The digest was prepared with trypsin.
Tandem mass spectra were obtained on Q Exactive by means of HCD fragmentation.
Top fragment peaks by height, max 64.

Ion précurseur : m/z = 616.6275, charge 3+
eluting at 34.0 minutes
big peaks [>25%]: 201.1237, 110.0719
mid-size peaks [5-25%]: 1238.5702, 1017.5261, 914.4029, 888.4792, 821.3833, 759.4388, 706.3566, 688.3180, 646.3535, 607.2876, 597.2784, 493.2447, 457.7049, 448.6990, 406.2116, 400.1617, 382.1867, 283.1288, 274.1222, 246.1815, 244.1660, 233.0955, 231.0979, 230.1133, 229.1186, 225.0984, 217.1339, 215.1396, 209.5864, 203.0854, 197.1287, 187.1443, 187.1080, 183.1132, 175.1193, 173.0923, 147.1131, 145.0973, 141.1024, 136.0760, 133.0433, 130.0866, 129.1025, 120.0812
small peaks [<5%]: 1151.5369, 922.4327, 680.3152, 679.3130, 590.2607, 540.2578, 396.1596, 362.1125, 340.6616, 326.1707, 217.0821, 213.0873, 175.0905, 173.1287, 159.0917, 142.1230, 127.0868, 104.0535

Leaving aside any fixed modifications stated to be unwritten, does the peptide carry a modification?
Yes, record carbamidomethylation on C15.

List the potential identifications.
DLPFHSAGTTDVNSC[Carbamidomethyl]VK
How sure: confident

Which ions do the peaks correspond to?
110.0719  immonium H
120.0812  immonium F
129.1025  y1-H2O
130.0866  y1-NH3
133.0433  immonium C(cam)
147.1131  y1
201.1237  a2
217.0821  int TD
225.0984  int HS
229.1186  b2
230.1133  int AGT
246.1815  y2
326.1707  b3
362.1125  int NSC[Carbamidomethyl]
382.1867  int PFH
406.2116  y3
493.2447  y4
540.2578  int PFHSA
590.2607  y5-NH3
597.2784  int PFHSAG
607.2876  y5
688.3180  y13²⁺
706.3566  y6
821.3833  y7
922.4327  y8
1151.5369  y11
1238.5702  y12

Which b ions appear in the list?
b2 and b3.

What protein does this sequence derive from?
WSC domain-containing protein (BOX15_Mlig032065g1, A0A267G580), residues 139 to 155; number of other genes with the same peptide: 4.